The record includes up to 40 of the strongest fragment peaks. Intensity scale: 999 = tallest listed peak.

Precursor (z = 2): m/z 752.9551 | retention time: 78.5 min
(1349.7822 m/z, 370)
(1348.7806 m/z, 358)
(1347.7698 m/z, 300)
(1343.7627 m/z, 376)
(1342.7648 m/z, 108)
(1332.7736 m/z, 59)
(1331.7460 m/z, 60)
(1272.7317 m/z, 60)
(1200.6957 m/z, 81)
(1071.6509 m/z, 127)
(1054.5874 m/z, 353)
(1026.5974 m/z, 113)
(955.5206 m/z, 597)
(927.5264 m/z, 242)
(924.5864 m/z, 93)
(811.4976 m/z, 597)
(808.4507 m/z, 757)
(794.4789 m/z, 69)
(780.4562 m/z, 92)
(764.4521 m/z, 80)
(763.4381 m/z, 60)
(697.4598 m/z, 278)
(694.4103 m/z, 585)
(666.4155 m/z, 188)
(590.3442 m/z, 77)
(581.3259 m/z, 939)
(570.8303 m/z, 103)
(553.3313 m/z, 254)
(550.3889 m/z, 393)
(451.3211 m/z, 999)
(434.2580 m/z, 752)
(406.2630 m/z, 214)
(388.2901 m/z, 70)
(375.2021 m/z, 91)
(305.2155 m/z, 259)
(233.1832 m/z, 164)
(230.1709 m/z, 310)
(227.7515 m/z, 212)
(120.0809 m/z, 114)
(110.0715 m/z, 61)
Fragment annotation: imm F (120.0809) | whole tag (305.2155) | int(FIN) (375.2021) | a1+ (406.2630) | b1+ (434.2580) | y1+ (451.3211) | y2+ (550.3889) | a2+ (553.3313) | b2+ (581.3259) | a3+ (666.4155) | b3+ (694.4103) | y3+ (697.4598) | a4+ (780.4562) | y4-NH3+ (794.4789) | b4+ (808.4507) | y4+ (811.4976) | y5+ (924.5864) | a5+ (927.5264) | b5+ (955.5206) | a6+ (1026.5974) | b6+ (1054.5874) | y6+ (1071.6509)
First choice: [TMTpro]-EFINFVK[TMTpro]
Chance of being right: 0.99
Mods: a TMTpro tag on the N-terminus and a TMTpro tag on K7
Molecular formula: C60[13C]14H115N11[15N]4O17
Error: +0.7 ppm
Explained intensity: 74%
Protein match: NPC intracellular cholesterol transporter 1 (NPC1, O15118)
Protein's organism: Homo sapiens
Precursor neutral mass: 1503.896 Da
Residues whose order the peaks leave open: none

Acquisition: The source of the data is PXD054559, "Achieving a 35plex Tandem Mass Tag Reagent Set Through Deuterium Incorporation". Derived from Homo sapiens. Sample details: material: cells. Digest: trypsin. The fragmentation method was HCD.